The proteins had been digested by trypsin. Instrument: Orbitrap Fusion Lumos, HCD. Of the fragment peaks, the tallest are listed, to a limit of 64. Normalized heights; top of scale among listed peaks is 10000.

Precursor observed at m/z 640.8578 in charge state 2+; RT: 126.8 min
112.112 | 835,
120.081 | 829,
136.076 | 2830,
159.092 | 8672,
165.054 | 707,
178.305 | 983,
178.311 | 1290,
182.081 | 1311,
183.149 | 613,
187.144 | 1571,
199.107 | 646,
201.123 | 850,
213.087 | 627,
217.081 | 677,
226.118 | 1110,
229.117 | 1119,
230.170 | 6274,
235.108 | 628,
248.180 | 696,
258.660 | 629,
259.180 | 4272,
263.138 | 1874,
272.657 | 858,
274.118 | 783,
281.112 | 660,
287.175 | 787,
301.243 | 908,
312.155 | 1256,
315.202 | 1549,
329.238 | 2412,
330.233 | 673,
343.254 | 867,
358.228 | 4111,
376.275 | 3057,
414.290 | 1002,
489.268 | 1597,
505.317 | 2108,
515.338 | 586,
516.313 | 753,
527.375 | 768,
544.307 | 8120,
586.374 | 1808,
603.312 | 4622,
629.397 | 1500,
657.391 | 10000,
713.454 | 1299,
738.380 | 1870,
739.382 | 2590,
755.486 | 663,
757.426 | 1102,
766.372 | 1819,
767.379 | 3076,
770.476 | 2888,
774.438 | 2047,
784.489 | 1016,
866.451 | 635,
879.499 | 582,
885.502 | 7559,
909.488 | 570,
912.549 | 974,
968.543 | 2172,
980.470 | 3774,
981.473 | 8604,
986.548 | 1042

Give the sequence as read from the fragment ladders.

Precursor (2+) at m/z 640.8578: neutral mass 1279.701 Da.

b-ion ladder, read starting at the N-terminus, from a single proton (1.007):
b1 358.228: +357.221 = Q with the terminal +229.16
b2 544.307: +186.079 = W
b3 657.391: +113.084 = L/I
b4 770.476: +113.085 = L/I
b5 885.502: +115.026 = D
b6 986.548: +101.046 = T
Delta (MH+ - H2O - last b): 276.15 = a mass that would fit L/I + Y

Combined: [+229.1629]-QWLLDT(276.15 Da). These steps give only the mass of each gap. L stands for leucine or isoleucine, which have the same mass.

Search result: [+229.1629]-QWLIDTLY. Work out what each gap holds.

LY weighs 276.147, for the gap of 276.15.
Whole peptide: calculated 1279.702 Da, measured 1279.701.

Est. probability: 99%
Fragment ions: imm Y 136.076, imm W 159.092, y(1)+ 182.081, whole tag 230.170, a(1)+ 330.233, b(1)+ 358.228, a(2)+ 516.313, b(2)+ 544.307, a(3)+ 629.397, b(3)+ 657.391, b(4)+ 770.476, b(5)+ 885.502, b(6)-H2O+ 968.543, b(6)+ 986.548